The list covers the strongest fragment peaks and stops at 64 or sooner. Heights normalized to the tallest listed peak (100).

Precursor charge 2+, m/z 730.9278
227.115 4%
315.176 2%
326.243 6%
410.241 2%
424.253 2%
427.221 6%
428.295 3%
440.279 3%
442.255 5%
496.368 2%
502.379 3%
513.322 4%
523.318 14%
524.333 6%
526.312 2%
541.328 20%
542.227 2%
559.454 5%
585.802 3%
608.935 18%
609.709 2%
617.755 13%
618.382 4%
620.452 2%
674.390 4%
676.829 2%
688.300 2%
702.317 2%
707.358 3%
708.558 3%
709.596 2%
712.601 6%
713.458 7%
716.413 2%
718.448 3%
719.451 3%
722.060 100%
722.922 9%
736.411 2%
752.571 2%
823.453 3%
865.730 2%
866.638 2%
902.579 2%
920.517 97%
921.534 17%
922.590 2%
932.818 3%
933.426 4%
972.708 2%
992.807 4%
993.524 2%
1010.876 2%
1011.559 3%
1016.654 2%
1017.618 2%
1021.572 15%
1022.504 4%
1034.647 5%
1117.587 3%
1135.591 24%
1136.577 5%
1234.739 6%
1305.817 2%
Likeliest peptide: ILVNTPSPLVTGLH (confident, 99%)
PTMs: none
Formula: C67H113N17O19
Error: +0.8 ppm
Cleavages seen: 9 of 13
Observed mass: 1459.841 Da
Specificity: one end was not made by the enzyme
Marked peaks: 427.221 y4, 526.312 y5, 736.411 y7, 823.453 y8, 920.517 y9, 1021.572 y10, 1135.591 y11, 674.390 y13²⁺, 326.243 b3, 440.279 b4, 541.328 b5, 1034.647 b10, 1305.817 b13, 718.448 y7-H2O, 1117.587 y11-H2O, 523.318 b5-H2O, 1016.654 b10-H2O, 1017.618 b10-NH3, 921.534 y9 M+1, 1136.577 y11 M+1

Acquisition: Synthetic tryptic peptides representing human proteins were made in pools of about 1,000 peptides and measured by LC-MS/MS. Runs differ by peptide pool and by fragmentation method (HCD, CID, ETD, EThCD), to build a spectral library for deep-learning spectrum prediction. Experimental condition: run type: standard; material: synthetic tryptic peptide pool. MS2 spectra: CID, acquired on Orbitrap Fusion ETD. Source: synthetic peptides.